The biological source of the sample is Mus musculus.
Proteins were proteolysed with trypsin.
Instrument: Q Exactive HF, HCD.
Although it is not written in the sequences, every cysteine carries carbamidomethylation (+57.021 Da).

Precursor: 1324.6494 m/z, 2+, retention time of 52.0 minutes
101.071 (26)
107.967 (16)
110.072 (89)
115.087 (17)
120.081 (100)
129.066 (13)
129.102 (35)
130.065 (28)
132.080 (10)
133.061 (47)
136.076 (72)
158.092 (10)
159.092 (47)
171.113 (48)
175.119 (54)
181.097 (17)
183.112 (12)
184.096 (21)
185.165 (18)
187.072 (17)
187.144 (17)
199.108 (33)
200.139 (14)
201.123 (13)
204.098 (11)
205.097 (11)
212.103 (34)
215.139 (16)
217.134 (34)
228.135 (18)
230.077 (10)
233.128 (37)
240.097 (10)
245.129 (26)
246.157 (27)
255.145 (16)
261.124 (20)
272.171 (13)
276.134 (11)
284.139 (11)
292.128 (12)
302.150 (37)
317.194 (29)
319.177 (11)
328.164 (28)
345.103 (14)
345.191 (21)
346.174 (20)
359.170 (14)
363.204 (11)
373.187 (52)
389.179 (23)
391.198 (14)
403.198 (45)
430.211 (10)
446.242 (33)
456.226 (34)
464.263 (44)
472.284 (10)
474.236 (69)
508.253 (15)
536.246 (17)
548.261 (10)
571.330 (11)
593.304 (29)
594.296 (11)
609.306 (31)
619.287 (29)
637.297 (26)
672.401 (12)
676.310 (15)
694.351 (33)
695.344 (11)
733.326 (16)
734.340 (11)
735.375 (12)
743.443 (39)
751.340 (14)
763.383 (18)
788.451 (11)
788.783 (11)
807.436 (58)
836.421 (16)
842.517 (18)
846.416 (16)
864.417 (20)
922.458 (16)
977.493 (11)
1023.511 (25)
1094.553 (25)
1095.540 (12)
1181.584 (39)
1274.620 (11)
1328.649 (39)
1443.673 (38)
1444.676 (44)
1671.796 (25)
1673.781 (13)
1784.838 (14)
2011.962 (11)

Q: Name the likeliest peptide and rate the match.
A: {"TPFGAYGGLLK[Succinyl]DFSATDLTEFAAR": "99%"}

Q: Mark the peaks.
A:
internal GA-CO: 101.07
immonium F: 120.08
internal GA: 129.07
immonium Y: 136.08
y_1-NH3: 158.09
a_2: 171.11
y_1: 175.12
b_2-H2O: 181.10
internal LT-CO: 187.14
b_2: 199.11
internal FG: 205.10
internal LT: 215.14
internal PF-CO: 217.13
internal GGL: 228.14
internal PF: 245.13
y_2: 246.16
internal FGA: 276.13
internal GAY: 292.13
internal PFG: 302.15
y_3: 317.19
b_3-H2O: 328.16
b_3: 346.17
internal PFGA: 373.19
internal YGGL: 391.20
b_4: 403.20
a_5: 446.24
b_5-H2O: 456.23
y_4: 464.26
b_5: 474.24
internal PFGAY: 536.25
y_5: 593.30
a_6: 609.31
b_6-H2O: 619.29
b_6: 637.30
b_7-H2O: 676.31
y_6: 694.35
b_8-H2O: 733.33
b_8: 751.34
y_7: 807.44
b_9-H2O: 846.42
b_9: 864.42
y_8: 922.46
y_9: 1023.51
y_10: 1094.55
y_11: 1181.58
y_12: 1328.65
y_13: 1443.67
y_13 13C: 1444.68
y_14: 1671.80

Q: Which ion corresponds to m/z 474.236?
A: At m/z 474.236: b_5, corresponding to the first 5 residues (TPFGA), charge 1+.